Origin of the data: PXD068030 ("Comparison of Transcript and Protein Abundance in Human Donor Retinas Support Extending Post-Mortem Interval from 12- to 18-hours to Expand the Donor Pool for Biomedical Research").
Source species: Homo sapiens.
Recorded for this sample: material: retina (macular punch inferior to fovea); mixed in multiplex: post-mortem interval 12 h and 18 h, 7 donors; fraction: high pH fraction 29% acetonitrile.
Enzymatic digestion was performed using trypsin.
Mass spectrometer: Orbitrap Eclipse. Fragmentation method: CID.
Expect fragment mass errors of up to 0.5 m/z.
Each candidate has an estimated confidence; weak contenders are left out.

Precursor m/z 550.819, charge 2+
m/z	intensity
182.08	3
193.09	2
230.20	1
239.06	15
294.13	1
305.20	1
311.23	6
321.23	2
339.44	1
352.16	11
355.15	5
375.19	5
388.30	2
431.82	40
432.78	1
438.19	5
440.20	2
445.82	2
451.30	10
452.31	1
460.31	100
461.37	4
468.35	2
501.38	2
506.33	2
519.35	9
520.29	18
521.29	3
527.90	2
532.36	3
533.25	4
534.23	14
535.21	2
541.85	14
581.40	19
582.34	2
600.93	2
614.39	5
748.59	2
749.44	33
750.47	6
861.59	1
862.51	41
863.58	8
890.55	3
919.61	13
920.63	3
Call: [TMTpro]-YLPALGY
Estimated probability: 99%
Could also be: none
Elemental formula: C48[13C]7H82N8[15N]2O13 | Share of listed intensity explained: 44% | Backbone bonds with an ion: 4 of 6 | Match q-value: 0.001 | Peptide ends: one end was not made by the enzyme
Fragment ions: y1 at 182.08; y2 at 239.06; y3 at 352.16; y5 at 520.29; y5 M+1 at 521.29; p-H2O^2 at 541.85; b2 at 581.40; b2 M+1 at 582.34; b4 at 749.44; b4 M+1 at 750.47; b5 at 862.51; b5 M+1 at 863.58; b6 at 919.61; b6 M+1 at 920.63